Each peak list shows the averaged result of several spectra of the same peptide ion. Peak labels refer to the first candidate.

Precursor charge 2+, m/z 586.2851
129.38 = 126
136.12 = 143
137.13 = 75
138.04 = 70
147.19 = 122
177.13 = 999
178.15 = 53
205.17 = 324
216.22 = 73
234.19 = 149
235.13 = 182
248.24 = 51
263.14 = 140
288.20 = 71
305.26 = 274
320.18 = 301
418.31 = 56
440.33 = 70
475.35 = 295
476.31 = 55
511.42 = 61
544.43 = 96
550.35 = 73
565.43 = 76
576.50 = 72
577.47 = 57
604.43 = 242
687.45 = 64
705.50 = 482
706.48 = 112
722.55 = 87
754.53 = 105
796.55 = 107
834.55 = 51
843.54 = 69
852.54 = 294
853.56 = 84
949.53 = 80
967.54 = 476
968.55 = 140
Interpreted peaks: y1+ +K 147.19; y2+ +S 234.19; y3+ +A 305.26; y4+ +I 418.31; y5+ +G 475.35; y6+ +E 604.43; y7+ +T 705.50; y8+ +F 852.54; y9+ +D 967.54; b2+ +GF 205.17; b3+ +D 320.18; y2-H2O+ 216.22; y3-NH3+ 288.20; y7-H2O+ 687.45; y8-H2O+ 834.55; y9-H2O+ 949.53; b5-H2O+ 550.35; a2+ 177.13; y5+ iso1 476.31; y7+ iso1 706.48; y8+ iso1 853.56; y9+ iso1 968.55
Rank 1: GFDFTEGIASK
Match confidence: near certain
Mods: none | Elemental formula: C53H78N12O18 | Theoretical neutral mass: 1170.5557 Da | Matched intensity: 75% | Bond coverage: 9 of 10 | Order not fixed by the main ion series: G1-F2

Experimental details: Source organism: Zea mays. Which fragmentation method? HCD. Fragment masses are of low resolution, good to about 0.5 m/z.